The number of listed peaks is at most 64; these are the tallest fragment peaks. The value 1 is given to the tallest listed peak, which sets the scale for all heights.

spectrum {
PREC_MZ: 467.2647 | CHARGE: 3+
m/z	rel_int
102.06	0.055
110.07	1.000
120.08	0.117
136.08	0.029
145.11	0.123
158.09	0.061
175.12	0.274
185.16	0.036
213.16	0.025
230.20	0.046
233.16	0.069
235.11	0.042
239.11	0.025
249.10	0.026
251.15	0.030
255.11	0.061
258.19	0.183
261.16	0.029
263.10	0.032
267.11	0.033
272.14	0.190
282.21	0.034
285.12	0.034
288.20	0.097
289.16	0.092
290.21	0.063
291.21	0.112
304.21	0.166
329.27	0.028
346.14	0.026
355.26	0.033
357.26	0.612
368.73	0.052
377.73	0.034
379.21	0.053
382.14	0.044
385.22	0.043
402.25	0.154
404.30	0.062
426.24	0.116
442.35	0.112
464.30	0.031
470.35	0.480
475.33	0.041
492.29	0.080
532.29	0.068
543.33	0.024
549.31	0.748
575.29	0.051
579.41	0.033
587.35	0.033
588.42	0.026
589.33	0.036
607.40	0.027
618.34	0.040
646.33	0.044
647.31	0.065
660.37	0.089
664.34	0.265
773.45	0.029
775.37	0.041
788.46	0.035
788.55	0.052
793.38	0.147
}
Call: [iTRAQ4plex]-IVIHEN[Deamidated]FINR (prob. 99%)
PTMs: an iTRAQ 4-plex tag on the N-terminus and deamidation on N6
Calculated monoisotopic mass: 1398.7741 Da
Backbone bonds with an ion: 9 of 9
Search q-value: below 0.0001
From protein: Serine protease 46 (Prss46, Q5M8S2)
Protein's organism: Mus musculus
Neutral mass: 1398.772 Da
Stretches of unproven order: none
Assigned peaks: imm E 102.06, imm H 110.07, imm F 120.08, intact tag 145.11, y1-NH3+ 158.09, y1+ 175.12, int(VI-CO) 185.16, int(VI) 213.16, a1+ 230.20, int(FI-CO) 233.16, int(N[Deamidated]F-CO) 235.11, int(HE-CO) 239.11, int(HE-H2O) 249.10, int(IH) 251.15, b1+ 258.19, int(FI) 261.16, int(N[Deamidated]F) 263.10, int(HE) 267.11, y2-NH3+ 272.14, y2+ 289.16, b4++ 304.21, a2+ 329.27, b2+ 357.26, b5++ 368.73, int(HEN[Deamidated]) 382.14, y3-NH3+ 385.22, y3+ 402.25, b6++ 426.24, a3+ 442.35, b3+ 470.35, y4-NH3+ 532.29, y4+ 549.31, a4+ 579.41, b4+ 607.40, y5-NH3+ 647.31, y5+ 664.34, y6-H2O+ 775.37, y6+ 793.38

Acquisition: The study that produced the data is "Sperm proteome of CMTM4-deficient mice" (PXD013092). Sample origin: Mus musculus. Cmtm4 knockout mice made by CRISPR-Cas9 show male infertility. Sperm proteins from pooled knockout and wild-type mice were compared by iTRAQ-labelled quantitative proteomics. The protein sample was treated with trypsin for digestion. The instrument used was Q Exactive.